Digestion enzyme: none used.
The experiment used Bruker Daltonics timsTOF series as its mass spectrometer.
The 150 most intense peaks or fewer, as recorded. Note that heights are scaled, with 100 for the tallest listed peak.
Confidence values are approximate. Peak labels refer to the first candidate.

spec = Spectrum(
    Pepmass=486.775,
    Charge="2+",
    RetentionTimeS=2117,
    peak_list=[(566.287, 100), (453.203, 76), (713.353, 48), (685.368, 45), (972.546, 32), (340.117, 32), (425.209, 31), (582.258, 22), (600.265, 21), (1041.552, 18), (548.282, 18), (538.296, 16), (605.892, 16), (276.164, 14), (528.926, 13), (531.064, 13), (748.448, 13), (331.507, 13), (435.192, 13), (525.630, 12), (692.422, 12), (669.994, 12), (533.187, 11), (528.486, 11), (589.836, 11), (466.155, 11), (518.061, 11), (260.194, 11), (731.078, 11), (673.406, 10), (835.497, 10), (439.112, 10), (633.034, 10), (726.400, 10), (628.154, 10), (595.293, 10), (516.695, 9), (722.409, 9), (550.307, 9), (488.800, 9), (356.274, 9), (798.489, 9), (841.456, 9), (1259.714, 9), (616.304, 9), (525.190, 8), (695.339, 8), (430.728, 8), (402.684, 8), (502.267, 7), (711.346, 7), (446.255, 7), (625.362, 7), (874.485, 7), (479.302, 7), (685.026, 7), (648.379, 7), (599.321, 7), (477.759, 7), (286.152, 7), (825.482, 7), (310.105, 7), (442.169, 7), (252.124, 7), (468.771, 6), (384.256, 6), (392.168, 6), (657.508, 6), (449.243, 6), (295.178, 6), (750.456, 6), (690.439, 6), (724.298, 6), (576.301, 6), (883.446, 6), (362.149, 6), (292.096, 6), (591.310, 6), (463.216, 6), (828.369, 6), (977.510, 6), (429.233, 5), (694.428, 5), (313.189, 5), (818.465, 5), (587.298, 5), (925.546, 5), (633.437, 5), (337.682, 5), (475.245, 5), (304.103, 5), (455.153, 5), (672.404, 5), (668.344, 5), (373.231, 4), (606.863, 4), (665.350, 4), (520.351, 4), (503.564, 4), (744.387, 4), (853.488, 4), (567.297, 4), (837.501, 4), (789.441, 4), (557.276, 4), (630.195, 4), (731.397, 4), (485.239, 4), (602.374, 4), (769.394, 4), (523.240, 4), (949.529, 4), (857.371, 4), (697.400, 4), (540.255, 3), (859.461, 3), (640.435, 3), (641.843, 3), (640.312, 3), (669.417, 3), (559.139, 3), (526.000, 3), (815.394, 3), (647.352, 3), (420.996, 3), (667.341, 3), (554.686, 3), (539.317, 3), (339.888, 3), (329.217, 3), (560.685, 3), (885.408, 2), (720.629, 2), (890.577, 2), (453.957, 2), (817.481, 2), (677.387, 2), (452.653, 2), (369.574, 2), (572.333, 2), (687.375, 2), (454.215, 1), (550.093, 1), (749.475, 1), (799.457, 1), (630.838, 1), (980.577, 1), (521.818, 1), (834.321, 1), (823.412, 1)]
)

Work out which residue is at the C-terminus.
Leucine or isoleucine, symbol L/I.

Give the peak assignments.
b(5)	566.287
b(4)	453.203
b(6)	713.353
a(6)	685.368
p	972.546
b(3)	340.117
a(4)	425.209
b(5)-H2O	548.282
a(5)	538.296
y(6)	748.448
b(4)-H2O	435.192
y(2)	260.194
y(7)	835.497
b(7)	841.456
b(6)-H2O	695.339
p-H2O 2+	477.759
internal SDII	429.233
y(7)-NH3	818.465
y(5)	633.437
y(4)	520.351
b(5) iso1	567.297
y(6)-NH3	731.397
y(7)-H2O	817.481
b(7)-H2O	823.412

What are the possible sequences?
HSDIIFKL, 99%

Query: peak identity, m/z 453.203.
The peak at m/z 453.203 comes from b(4), that is, the first 4 residues (HSDI), charge 1+.

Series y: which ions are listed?
y2, y4, y5, y6 and y7.

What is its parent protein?
Cytochrome P450 4X1 (CYP4X1, Q8N118), residues 233 to 240.

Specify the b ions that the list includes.
b3, b4, b5, b6 and b7.